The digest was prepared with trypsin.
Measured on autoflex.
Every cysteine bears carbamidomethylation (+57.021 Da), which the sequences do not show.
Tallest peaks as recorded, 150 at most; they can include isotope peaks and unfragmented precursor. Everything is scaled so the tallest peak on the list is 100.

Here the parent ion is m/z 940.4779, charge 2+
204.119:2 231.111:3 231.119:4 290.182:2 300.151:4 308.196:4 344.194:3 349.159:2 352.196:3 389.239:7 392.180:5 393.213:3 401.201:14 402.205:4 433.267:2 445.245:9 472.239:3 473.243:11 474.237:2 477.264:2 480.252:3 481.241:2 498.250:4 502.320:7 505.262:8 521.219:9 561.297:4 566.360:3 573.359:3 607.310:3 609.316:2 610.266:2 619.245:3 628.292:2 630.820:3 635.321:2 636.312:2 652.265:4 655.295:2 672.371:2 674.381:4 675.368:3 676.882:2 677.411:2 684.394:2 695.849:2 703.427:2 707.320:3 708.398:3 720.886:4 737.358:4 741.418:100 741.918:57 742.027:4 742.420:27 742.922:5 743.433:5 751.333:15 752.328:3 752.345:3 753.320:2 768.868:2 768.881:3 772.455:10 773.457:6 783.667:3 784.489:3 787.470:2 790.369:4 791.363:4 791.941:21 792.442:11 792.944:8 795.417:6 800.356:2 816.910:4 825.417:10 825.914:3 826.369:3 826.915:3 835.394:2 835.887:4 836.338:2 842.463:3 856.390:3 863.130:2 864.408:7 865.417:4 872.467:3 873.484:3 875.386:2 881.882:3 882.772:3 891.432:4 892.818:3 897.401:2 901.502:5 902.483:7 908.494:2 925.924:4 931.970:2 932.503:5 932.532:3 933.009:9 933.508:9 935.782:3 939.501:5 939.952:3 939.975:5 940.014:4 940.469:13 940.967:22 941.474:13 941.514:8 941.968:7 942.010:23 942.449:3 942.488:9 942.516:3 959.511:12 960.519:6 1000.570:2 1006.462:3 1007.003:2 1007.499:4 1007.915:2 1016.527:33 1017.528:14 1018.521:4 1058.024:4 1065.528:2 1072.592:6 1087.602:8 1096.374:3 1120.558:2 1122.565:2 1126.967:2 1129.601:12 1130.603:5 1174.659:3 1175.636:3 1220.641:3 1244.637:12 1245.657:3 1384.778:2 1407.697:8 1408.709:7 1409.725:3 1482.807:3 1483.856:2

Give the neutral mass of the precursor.
That works out to 1878.941 Da: (m/z − 1.00728) × 2.

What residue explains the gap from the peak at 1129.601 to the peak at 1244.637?
Measured gap 115.036 versus residue mass 115.027: a match to aspartate (D).

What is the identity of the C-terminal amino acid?
Lysine (K).

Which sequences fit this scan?
VMLEYDIDEAQALLEK
Estimated probability: 99%
Also possible: -

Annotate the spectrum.
389.239: y3 +LEK | 502.320: y4 +L | 573.359: y5 +A | 772.455: y7 +AQ | 901.502: y8 +E | 1016.527: y9 +D | 1129.601: y10 +I | 1244.637: y11 +D | 1407.697: y12 +Y | 768.881: y13++ +E | 825.417: y14++ +L | 231.119: b2 +VM | 473.243: b4 +LE | 636.312: b5 +Y | 751.333: b6 +D | 864.408: b7 +I | 684.394: y6-NH3 | 695.849: y12-NH3++ | 816.910: y14-NH3++ | 445.245: a4 | 931.970: precursor-NH3++ | 940.469: precursor++ | 392.180: int(YDI) | 773.457: y7 isotope | 825.914: y14++ isotope | 865.417: b7 isotope | 940.967: precursor++ isotope | 941.474: precursor++ 2nd isotope | 941.968: precursor++ 3rd isotope | 1017.528: y9 isotope | 1130.603: y10 isotope | 1408.709: y12 isotope

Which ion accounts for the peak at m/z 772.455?
The m/z 772.455 peak is y7, meaning the last 7 residues (AQALLEK), charge 1+.